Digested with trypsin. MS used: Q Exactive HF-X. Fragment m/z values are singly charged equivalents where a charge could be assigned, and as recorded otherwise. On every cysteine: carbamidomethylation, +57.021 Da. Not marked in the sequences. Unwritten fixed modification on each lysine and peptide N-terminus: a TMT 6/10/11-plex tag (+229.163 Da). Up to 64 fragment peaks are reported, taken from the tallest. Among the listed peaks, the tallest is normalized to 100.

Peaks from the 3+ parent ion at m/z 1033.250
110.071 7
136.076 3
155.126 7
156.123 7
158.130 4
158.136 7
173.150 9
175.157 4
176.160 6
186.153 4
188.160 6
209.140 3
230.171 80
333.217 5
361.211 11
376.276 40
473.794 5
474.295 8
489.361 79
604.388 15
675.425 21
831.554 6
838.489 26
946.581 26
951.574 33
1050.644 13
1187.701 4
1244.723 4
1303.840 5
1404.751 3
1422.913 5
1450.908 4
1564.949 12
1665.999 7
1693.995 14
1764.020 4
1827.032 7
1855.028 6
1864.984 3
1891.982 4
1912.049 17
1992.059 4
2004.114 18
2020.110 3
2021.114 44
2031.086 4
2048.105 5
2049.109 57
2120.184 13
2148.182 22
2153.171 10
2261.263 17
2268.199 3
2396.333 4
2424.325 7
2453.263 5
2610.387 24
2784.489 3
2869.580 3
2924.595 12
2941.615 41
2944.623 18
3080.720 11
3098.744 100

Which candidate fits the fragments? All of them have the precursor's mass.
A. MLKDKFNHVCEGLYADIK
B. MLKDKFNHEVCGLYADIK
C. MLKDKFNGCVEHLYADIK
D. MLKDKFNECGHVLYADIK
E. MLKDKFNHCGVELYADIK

Answer D: MLKDKFNECGHVLYADIK. Counting the matched b and y ions gives 14 for A, 14 for B, 14 for C, 20 for D and 14 for E.

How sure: very high
What each peak is:
376.276 → y1
489.361 → y2
604.388 → y3
675.425 → y4
838.489 → y5
951.574 → y6
1050.644 → y7
1187.701 → y8
1244.723 → y9
1404.751 → y10
361.211 → b1
474.295 → b2
831.554 → b3
946.581 → b4
473.794 → b4 2+
1303.840 → b5
1450.908 → b6
1564.949 → b7
1693.995 → b8
2048.105 → b11
2031.086 → b11-NH3
333.217 → a1
1422.913 → a6
1665.999 → a8
2020.110 → a11
110.071 → imm H
136.076 → imm Y
230.171 → whole tag